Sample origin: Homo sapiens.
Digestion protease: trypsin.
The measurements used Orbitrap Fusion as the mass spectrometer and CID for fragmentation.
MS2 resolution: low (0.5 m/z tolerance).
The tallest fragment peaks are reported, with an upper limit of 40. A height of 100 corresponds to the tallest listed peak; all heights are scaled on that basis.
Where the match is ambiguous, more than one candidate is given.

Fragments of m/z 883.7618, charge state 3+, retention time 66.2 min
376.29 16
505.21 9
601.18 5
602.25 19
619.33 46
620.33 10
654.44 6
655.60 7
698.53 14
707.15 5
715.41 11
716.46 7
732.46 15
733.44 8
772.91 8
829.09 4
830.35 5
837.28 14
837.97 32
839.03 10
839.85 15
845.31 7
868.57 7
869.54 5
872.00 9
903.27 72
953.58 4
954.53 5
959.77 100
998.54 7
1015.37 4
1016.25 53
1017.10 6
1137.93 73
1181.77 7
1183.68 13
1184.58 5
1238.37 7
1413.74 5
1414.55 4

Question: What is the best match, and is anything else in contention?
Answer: {"(tmt)-IC(cam)DEC(cam)YITEMEMLLNEK(tmt)": "almost certain, 99%"}

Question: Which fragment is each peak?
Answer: y_1 at 376.29, y_2 at 505.21, y_3-17 at 602.25, y_3 at 619.33, y_3 isotope at 620.33, b_9-18^2+ at 698.53, y_4-17 at 715.41, y_4 at 732.46, y_4 isotope at 733.44, b_10^2+ at 772.91, b_11^2+ at 837.28, y_12^2+ at 872.00, b_12^2+ at 903.27, b_13^2+ at 959.77, b_14^2+ at 1016.25, b_16^2+ at 1137.93, b_7 at 1183.68, b_7 isotope at 1184.58, b_9 at 1413.74, b_9 isotope at 1414.55

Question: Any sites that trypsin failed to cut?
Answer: No, none.